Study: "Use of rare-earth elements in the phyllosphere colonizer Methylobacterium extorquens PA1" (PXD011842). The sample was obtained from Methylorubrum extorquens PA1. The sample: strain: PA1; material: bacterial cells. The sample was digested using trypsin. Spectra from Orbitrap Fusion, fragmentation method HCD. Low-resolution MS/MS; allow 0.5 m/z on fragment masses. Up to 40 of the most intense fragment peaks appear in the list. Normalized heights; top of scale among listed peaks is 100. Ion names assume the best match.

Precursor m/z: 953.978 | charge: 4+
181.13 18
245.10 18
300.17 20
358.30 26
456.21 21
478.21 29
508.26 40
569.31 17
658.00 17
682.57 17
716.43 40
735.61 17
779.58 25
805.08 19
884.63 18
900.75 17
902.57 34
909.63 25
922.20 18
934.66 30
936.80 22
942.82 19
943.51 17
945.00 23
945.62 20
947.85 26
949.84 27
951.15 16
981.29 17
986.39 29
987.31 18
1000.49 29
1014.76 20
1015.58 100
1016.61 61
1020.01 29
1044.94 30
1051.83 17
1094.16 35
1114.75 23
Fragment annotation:
y8+	716.43
y11+ +PTT	1015.58
y11++	508.26
y12+ +V	1114.75
b2+ +LM	245.10
b3+ +I	358.30
b8+	902.57
b14++	779.58
b6-H2O+	682.57
b8-H2O+	884.63
parent-H2O++++	949.84
y11+ 13C	1016.61
Suggested sequence: LMILTQSDPDQDVTSEMLPTEIGALVPTTPTGAGGEK (prob. 0.60) / other (prob. 0.40)